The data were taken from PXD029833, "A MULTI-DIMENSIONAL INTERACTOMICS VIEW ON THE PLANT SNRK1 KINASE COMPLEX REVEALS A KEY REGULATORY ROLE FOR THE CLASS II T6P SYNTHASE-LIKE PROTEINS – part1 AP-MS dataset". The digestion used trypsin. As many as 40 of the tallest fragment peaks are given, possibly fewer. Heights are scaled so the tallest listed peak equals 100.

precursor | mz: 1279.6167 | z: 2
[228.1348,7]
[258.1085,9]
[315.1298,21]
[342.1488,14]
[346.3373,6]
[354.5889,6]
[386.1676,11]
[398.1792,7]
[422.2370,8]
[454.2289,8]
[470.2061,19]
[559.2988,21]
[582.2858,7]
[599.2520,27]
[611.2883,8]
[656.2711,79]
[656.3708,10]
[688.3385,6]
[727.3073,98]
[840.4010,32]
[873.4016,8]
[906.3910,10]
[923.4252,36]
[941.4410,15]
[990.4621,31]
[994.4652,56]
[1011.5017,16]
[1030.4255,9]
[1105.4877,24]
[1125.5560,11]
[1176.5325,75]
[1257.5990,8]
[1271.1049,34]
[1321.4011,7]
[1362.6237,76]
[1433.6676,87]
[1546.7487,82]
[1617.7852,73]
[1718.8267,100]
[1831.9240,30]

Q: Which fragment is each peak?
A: 422.2370 y3 +FQK, 559.2988 y4 +H, 688.3385 y5 +E, 990.4621 y8 +SSQ, 1105.4877 y9 +D, 1176.5325 y10 +A, 1362.6237 y12 +SV, 1433.6676 y13 +A, 1546.7487 y14 +L, 1617.7852 y15 +A, 1718.8267 y16 +T, 1831.9240 y17 +L, 342.1488 b3 +(-17.03)-QMV, 470.2061 b4 +Q, 599.2520 b5 +E, 656.2711 b6 +G, 727.3073 b7 +A, 840.4010 b8 +L, 941.4410 b9 +T, 1125.5560 b11 +AL, 1257.5990 y11-H2O, 923.4252 b9-H2O, 994.4652 b10-H2O, 1271.1049 precursor-NH3++, 228.1348 internal VQ, 258.1085 internal QE, 315.1298 internal QEG, 386.1676 internal QEGA

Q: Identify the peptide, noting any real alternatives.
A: (-17.03)-QMVQEGALTALASVADSSQEHFQK
ID confidence: 99%

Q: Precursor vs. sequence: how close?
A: Theoretical m/z = 1279.6132, thus error = +2.7 ppm.

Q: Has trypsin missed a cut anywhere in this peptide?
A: None were missed.

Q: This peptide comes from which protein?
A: Emb2734 (AXX17_At5g19740, A0A178UQ41), residues 518 to 541; it is shared, with other genes numbering 1.

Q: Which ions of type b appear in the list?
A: b3, b4, b5, b6, b7, b8, b9 and b11.